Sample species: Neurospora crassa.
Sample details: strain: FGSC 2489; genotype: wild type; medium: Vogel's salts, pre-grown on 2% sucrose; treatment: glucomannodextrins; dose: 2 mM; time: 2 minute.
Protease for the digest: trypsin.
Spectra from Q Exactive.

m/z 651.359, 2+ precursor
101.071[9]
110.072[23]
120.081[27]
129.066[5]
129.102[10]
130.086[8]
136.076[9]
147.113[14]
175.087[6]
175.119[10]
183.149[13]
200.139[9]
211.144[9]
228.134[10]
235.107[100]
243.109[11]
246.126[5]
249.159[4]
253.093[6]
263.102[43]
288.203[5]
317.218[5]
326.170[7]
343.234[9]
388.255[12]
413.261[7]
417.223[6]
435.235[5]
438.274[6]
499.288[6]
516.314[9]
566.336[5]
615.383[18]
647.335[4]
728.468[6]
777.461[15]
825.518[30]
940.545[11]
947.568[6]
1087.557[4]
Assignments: y1 147.113; y3 317.218; y4 388.255; y5 516.314; y6 615.383; y7 728.468; y8 825.518; y8++ 413.261; y9 940.545; b2 263.102; y1-H2O 129.102; y1-NH3 130.086; y5-NH3 499.288; a2 235.107; internal-AG 129.066; internal-PI-CO 183.149; internal-VQ-CO 200.139; internal-PI 211.144; internal-VQ 228.134; internal-DPI 326.170; internal-PIVQ 438.274; Imm-Q 101.071; Imm-F 120.081
Plausible peptides:
  DFVDPIVQAGIK (confidence 99%)
Elemental formula: C60H96N14O18
Theoretical neutral mass: 1300.7027 Da
Bond coverage: 9 of 11
Taxon: Neurospora crassa
Measured neutral mass: 1300.703 Da